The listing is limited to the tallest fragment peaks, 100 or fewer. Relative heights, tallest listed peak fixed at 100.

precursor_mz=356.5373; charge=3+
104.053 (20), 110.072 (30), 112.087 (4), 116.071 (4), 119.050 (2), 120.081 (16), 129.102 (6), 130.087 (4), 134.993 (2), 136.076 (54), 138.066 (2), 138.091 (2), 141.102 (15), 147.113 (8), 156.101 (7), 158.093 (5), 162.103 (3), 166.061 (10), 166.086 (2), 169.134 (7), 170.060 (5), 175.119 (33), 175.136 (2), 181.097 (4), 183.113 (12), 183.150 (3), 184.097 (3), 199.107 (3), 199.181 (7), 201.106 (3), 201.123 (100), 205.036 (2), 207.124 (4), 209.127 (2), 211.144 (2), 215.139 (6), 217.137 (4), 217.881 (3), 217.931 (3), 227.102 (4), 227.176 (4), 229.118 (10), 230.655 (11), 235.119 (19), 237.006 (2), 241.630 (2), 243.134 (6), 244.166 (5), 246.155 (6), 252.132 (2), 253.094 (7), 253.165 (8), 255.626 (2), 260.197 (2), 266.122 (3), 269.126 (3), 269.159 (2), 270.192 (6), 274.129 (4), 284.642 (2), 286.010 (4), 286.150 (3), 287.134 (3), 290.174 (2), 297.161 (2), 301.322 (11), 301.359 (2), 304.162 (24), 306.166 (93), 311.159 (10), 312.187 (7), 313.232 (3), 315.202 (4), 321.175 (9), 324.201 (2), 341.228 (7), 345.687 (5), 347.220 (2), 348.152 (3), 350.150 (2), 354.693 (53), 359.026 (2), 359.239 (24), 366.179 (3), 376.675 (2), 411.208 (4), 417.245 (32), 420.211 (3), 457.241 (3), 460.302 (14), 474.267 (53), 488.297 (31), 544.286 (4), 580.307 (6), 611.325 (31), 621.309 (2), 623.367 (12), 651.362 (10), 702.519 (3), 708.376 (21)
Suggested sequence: LRAFYLER, very high, 99%
Precursor error: -2.1 ppm
Share of listed intensity explained: 27%
Source protein: Phosphatidylinositol 3,4,5-trisphosphate-dependent Rac exchanger 1 protein (Prex1, Q69ZK0)
Measured neutral mass: 1066.590 Da
Order not fixed by the main ion series: L1-R2
Peak assignments:
112.087 → Imm-R-NH3
120.081 → Imm-F
136.076 → Imm-Y
158.093 → y1-NH3
175.119 → y1
209.127 → y3^2
253.165 → b2-NH3
270.192 → b2
286.150 → y2-H2O
287.134 → y2-NH3
304.162 → y2
313.232 → a3
324.201 → b3-NH3
341.228 → b3
417.245 → y3
460.302 → a4
488.297 → b4
580.307 → y4
623.367 → a5
651.362 → b5
Another precursor seems to contribute: DLMPHDLAR [z=3] - b2 229.118, y2 246.155, y3 359.239, y4 474.267, y5 611.325, y6 708.376

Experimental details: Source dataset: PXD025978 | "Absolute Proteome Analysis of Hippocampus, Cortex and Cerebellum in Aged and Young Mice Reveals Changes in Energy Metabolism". Biological source: Mus musculus. Conditions of this sample: strain: C57BL/10J; extract: SDS lysate, MED FASP LysC and trypsin digest. Proteolysis: trypsin. Acquisition: HCD on Q Exactive HF.